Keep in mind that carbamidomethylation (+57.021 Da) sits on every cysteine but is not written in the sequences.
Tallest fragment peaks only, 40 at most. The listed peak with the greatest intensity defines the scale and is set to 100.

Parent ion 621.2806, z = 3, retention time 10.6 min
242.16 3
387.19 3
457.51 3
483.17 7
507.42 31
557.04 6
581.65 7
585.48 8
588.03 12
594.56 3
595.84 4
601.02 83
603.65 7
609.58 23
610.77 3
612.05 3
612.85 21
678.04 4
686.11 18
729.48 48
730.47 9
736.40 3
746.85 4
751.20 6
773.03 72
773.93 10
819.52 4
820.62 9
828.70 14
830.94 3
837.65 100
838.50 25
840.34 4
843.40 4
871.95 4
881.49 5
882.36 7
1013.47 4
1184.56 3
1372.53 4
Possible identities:
#1 TSESSEEVPEEEPEKR | 0.90
Formula: C75H120N20O35
Calculated mass: 1860.8225 Da
Matched intensity: 53%
Cleavages seen: 7 of 15
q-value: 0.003
Protein: Family with sequence similarity 169, member A (Fam169a, A0A8I6G2A6)
Protein positions: 376-391
Taxon: Rattus norvegicus
Neutral mass: 1860.820 Da
Stretches of unproven order: P9-R16
Interpreted peaks:
242.16 3 none
387.19 3 b4-H2O
457.51 3 none
483.17 7 none
507.42 31 y8++
557.04 6 y9++
581.65 7 none
585.48 8 none
588.03 12 y15+++
594.56 3 none
595.84 4 none
601.02 83 none
603.65 7 none
609.58 23 none
610.77 3 none
612.05 3 none
612.85 21 none
678.04 4 none
686.11 18 y11++
729.48 48 y12++
730.47 9 none
736.40 3 none
746.85 4 none
751.20 6 none
773.03 72 y13++
773.93 10 none
819.52 4 none
820.62 9 none
828.70 14 y14-H2O++ or y14-NH3++
830.94 3 none
837.65 100 y14++
838.50 25 none
840.34 4 none
843.40 4 none
871.95 4 y15-H2O++
881.49 5 none
882.36 7 none
1013.47 4 y8
1184.56 3 none
1372.53 4 none

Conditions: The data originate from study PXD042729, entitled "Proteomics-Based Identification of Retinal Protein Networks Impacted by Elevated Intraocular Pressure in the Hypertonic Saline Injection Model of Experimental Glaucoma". The sample comes from Rattus norvegicus. Conditions of this sample: strain: Brown Norway; material: retina; health: ocular hypertension; treatment: hypertonic saline episcleral vein injection; time: 3 weeks after ocular hypertension. Proteins were subjected to digestion with trypsin. Instrument used: LTQ Orbitrap Velos. MS2 resolution: low (0.5 m/z tolerance).